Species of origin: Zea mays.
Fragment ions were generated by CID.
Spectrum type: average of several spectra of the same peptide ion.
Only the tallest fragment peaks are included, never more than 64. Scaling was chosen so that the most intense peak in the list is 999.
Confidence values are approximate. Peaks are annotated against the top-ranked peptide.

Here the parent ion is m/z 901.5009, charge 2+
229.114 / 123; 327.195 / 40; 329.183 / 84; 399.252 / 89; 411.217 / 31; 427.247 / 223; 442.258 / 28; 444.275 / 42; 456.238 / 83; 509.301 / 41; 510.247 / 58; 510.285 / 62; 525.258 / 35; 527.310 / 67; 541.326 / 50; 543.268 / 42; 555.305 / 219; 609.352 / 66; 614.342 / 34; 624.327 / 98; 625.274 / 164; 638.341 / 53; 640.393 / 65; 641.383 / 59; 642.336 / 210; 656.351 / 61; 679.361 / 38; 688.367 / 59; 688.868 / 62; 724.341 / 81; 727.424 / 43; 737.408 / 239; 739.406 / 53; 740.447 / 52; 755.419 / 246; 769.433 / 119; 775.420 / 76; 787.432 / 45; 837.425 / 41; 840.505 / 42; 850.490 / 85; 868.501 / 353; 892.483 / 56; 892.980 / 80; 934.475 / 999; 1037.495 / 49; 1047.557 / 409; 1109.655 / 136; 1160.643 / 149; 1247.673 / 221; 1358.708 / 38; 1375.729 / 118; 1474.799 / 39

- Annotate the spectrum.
  - y4+, 510.25
- y5+ +D, 625.27
- y6+ +V, 724.34
- y7+ +L, 837.43
- y8+ +P, 934.48
- y9+ +L, 1047.56
- y10+ +L, 1160.64
- y11+ +S, 1247.67
- y12+ +Q, 1375.73
- y12++, 688.37
- y13+ +V, 1474.80
- y14++ +V, 787.43
- b2+ +VE, 229.11
- b4+ +VV, 427.25
- b5+ +Q, 555.31
- b6+ +S, 642.34
- b7+ +L, 755.42
- b8+ +L, 868.50
- y12-NH3+, 1358.71
- y12-H2O++, 679.36
- b7-H2O+, 737.41
- b8-H2O+, 850.49
- a4+, 399.25
- a5+, 527.31
- a6+, 614.34
- a7+, 727.42
- a8+, 840.51
- precursor-H2O++, 892.48
- precursor-NH3++, 892.98
- VVQ internal, 327.20
- QSL internal, 329.18
- QSLL internal, 442.26
- EVVQ internal, 456.24
- y12++ M+1, 688.87

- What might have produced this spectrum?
  VEVVQSLLPLVDSFEK [0.99]

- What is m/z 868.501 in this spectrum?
  m/z 868.501 is labelled b8+, which refers to the first 8 residues (VEVVQSLL), charge 1+.

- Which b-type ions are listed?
  b2, b4, b5, b6, b7 and b8.

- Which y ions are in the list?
  y4, y5, y6, y7, y8, y9, y10, y11, y12, y13 and y14.